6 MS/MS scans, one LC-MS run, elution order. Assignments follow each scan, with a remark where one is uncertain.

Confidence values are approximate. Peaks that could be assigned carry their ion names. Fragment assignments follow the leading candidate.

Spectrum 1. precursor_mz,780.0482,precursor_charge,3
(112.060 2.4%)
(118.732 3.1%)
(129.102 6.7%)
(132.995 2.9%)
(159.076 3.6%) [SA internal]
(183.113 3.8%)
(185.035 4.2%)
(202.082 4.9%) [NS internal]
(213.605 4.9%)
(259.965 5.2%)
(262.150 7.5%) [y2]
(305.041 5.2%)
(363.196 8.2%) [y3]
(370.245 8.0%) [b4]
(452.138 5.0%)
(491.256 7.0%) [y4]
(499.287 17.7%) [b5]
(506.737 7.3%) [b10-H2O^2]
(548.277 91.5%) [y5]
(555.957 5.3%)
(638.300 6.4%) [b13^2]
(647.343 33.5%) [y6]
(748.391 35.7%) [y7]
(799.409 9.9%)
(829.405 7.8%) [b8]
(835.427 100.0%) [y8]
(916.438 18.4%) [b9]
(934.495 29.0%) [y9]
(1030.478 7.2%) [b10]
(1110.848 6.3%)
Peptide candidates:
  KGALETDNSNSSAQVSTVGQTSR isolated at M+1 (90%)
Theoretical neutral mass: 2336.1204 Da | Residues the ladder does not order: K1-L4, T6-N8, S11-A13, S22-R23

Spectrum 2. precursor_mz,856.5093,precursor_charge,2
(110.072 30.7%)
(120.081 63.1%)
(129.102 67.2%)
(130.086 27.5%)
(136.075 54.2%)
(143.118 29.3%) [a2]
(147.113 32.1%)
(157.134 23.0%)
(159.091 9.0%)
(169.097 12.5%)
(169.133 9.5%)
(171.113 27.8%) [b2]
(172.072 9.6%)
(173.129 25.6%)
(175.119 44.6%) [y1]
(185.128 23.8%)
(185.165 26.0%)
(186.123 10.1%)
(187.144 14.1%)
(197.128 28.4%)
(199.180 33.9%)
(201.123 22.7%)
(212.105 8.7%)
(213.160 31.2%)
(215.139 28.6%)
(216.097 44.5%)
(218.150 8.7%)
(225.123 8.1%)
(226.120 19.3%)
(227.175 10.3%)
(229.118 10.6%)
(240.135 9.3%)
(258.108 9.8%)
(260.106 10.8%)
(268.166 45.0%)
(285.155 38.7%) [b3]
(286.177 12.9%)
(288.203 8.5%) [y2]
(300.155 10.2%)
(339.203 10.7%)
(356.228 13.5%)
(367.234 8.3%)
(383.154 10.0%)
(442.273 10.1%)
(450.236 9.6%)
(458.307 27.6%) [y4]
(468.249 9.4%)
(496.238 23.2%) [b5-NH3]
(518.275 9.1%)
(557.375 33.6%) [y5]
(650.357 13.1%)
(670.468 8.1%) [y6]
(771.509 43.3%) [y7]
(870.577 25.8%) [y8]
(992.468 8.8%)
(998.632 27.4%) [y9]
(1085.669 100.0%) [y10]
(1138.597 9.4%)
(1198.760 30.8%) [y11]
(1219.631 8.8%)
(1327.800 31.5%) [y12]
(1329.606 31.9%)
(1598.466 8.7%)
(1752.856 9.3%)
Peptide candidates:
  IGNVEISQVTIVGIIR isolated at M+1 (90%)
Theoretical neutral mass: 1710.0040 Da | Residues the ladder does not order: I1-G2, G13-I14

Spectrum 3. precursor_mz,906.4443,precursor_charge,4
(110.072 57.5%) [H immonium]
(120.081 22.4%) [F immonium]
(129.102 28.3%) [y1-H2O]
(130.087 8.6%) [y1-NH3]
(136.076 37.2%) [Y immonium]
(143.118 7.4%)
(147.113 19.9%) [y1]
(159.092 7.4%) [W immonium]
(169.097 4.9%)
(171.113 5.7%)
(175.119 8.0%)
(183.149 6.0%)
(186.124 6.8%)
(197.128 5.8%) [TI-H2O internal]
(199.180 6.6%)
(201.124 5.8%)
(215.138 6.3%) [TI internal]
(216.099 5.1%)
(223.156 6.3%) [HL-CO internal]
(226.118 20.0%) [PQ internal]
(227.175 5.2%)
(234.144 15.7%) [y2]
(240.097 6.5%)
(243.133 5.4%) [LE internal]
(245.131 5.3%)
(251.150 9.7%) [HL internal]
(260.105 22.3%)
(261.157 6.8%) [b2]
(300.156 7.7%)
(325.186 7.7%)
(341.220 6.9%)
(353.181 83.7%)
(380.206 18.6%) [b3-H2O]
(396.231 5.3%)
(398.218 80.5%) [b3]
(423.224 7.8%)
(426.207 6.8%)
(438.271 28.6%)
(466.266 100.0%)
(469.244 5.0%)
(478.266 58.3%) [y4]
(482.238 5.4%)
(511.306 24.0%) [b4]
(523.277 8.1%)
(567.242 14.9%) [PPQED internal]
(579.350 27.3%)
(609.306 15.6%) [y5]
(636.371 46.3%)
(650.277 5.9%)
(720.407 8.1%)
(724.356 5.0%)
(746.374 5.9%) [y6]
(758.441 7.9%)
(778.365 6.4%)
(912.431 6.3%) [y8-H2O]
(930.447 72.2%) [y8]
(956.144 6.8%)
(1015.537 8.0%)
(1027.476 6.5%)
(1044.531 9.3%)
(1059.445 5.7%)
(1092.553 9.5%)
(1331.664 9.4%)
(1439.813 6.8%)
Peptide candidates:
  IFHLPPQEDTYVEVDLEHEWTIPSHMPFSK isolated at M+1 (90%)
Theoretical neutral mass: 3620.7286 Da | Residues the ladder does not order: I1-F2, P5-I22, P23-S24, P27-F28

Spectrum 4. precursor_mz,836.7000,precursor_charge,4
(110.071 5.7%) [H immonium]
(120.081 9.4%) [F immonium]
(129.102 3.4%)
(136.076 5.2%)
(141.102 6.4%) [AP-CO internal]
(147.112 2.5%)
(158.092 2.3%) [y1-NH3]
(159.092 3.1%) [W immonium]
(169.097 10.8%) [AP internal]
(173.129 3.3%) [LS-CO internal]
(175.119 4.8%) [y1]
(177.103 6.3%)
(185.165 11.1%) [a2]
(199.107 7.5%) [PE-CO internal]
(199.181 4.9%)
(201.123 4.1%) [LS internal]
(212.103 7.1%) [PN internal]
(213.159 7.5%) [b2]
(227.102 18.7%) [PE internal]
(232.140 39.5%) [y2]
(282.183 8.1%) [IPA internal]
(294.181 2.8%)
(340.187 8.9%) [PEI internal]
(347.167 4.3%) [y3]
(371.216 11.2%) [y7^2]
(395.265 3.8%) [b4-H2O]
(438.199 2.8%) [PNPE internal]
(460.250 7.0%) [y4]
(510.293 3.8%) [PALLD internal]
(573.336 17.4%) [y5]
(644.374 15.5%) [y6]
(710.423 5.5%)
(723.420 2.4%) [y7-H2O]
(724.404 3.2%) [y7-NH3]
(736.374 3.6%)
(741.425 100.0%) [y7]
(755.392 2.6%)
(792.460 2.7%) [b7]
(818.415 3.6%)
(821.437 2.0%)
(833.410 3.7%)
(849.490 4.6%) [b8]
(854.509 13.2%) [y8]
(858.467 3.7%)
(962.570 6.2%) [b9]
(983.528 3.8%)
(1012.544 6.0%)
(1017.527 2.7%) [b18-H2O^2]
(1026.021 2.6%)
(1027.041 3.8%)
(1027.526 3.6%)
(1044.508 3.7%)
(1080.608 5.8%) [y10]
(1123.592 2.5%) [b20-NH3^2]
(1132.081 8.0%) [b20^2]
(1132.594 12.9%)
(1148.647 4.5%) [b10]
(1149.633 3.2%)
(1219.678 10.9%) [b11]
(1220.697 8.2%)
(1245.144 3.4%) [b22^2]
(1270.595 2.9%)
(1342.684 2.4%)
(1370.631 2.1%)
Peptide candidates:
  VLLSLEHGLWAPNLHFHSPNPEIPALLDGR isolated at M+1 (80%)
  VLLSLEHGLWAPN(deam)LHFHSPNPEIPALLDGR (10%)

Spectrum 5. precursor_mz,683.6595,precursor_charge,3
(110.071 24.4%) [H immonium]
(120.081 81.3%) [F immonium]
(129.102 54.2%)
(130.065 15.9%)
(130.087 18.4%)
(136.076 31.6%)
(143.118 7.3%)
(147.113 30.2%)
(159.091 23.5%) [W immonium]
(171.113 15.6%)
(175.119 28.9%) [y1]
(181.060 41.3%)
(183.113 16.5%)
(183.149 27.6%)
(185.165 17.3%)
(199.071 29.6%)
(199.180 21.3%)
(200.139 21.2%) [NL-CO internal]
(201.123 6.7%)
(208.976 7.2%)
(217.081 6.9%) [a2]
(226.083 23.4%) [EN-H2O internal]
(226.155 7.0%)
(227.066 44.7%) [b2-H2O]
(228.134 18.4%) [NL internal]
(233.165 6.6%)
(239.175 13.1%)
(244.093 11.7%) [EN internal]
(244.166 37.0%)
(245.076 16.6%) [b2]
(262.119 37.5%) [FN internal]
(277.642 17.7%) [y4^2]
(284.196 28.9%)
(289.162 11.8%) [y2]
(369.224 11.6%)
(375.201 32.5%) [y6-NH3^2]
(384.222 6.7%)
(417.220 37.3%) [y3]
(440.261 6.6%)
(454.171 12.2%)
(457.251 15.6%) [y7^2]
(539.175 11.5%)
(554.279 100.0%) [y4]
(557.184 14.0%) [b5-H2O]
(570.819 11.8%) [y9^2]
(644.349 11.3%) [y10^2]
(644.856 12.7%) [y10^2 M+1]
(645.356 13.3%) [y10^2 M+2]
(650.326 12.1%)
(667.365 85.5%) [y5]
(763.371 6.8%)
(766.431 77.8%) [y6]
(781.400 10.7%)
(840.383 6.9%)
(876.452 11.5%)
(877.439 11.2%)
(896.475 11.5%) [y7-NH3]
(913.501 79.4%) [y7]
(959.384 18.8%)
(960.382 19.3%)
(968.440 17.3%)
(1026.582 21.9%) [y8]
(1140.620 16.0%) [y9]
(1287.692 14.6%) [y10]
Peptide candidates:
  EDENSWFNLFVIHQNR isolated at M+1 (90%)
Theoretical neutral mass: 2046.9548 Da | Residues the ladder does not order: E1-D2, E3-W6

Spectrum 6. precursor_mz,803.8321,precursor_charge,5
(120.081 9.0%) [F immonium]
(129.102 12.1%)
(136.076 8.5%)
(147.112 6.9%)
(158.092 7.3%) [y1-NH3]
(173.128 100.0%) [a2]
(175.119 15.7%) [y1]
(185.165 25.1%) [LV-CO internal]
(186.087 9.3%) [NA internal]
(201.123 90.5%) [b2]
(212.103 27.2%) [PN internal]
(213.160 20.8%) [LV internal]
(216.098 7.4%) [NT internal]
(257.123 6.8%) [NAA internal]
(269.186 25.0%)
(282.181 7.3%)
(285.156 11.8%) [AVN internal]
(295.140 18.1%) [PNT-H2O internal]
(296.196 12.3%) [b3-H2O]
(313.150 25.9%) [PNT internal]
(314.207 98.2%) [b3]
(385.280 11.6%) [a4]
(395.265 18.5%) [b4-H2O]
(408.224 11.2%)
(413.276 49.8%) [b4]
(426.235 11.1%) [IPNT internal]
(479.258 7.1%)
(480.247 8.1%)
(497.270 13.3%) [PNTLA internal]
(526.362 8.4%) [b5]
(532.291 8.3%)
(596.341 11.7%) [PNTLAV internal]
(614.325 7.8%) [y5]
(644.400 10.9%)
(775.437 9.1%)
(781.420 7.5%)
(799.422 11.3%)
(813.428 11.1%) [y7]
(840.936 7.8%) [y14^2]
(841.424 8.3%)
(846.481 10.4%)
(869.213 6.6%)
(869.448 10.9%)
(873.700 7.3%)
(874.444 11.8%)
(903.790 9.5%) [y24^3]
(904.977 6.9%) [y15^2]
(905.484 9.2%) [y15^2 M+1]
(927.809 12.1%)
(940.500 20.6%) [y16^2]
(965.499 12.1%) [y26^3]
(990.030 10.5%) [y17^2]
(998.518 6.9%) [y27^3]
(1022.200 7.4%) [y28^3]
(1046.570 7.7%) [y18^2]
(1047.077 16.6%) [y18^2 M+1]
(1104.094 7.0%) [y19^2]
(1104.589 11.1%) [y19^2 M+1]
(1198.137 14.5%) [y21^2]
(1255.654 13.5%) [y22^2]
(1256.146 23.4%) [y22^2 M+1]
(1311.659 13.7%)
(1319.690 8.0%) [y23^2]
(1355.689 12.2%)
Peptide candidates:
  SLLVIPNTLAVNAAQDSTDLVAKLRAFHNEAQVNPER (99%)
Theoretical neutral mass: 4014.1287 Da | Residues the ladder does not order: S1-L2, P6-L9, N12-A13, S17-T18, L24-E30, A31-Q32, V33-E36

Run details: The sample originates from Homo sapiens. Digestion enzyme: trypsin. Fragmentation used: HCD.